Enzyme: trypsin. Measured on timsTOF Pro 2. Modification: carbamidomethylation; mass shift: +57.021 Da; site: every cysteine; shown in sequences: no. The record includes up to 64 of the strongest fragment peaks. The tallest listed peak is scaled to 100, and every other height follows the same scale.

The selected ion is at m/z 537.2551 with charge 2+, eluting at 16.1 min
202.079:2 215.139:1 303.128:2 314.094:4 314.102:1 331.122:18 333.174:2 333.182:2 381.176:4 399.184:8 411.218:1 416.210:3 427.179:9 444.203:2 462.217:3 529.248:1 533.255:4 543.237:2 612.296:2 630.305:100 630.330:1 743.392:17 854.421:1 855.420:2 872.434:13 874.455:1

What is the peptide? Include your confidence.
SNELPAEEGK - almost certain, 99%

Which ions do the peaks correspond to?
202.079 -> b(2); 303.128 -> a(3); 314.102 -> b(3)-NH3; 331.122 -> b(3); 333.174 -> y(3); 416.210 -> a(4); 427.179 -> b(4)-NH3; 444.203 -> b(4); 462.217 -> y(4); 533.255 -> y(5); 612.296 -> b(6); 630.305 -> y(6); 743.392 -> y(7); 854.421 -> y(8)-H2O; 872.434 -> y(8)